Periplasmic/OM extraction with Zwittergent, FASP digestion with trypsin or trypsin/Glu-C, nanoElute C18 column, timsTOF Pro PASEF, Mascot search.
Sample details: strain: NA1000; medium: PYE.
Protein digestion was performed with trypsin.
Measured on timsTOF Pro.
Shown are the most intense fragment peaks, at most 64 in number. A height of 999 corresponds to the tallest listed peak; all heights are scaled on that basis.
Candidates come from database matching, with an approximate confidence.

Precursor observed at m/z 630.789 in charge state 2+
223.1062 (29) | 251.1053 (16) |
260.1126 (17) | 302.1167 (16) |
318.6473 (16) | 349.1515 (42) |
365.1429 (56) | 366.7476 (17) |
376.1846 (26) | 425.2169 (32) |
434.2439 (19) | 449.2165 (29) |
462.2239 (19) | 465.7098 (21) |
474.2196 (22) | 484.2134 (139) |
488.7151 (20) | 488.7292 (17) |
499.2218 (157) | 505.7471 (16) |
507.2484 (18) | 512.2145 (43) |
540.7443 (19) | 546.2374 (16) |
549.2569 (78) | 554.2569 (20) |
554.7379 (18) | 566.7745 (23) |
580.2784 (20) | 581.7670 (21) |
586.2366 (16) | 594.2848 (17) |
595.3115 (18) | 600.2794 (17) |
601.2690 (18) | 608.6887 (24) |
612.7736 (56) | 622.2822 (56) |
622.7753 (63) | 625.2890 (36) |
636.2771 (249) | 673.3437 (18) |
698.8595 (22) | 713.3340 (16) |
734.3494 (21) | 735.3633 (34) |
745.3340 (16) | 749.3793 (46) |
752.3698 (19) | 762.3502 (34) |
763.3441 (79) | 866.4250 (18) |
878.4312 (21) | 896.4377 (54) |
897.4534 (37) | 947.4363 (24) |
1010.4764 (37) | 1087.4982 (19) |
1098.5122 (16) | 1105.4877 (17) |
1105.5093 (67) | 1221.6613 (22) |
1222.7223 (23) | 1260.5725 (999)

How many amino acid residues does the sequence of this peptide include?
The peptide is 11 residues long.

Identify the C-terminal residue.
Histidine, written H.

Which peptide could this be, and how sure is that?
YSNFLHGQSAH
Match confidence: confident, 99%
Next best: n/a

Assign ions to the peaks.
223.1062 → a2
251.1053 → b2
318.6473 → y6(2+)
349.1515 → internal SNF
365.1429 → b3
465.7098 → b8-NH3(2+)
474.2196 → b8(2+)
499.2218 → y5
505.7471 → y9(2+)
512.2145 → b4
540.7443 → y10-NH3(2+)
549.2569 → y10(2+)
622.2822 → parent-NH3(2+)
625.2890 → b5
636.2771 → y6
745.3340 → b6-NH3
749.3793 → y7
762.3502 → b6
878.4312 → y8-H2O
896.4377 → y8
947.4363 → b8
1010.4764 → y9
1087.4982 → b10-H2O
1105.5093 → b10
1260.5725 → parent

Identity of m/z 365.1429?
m/z 365.1429 corresponds to b3, i.e. the first 3 residues (YSN), charge 1+.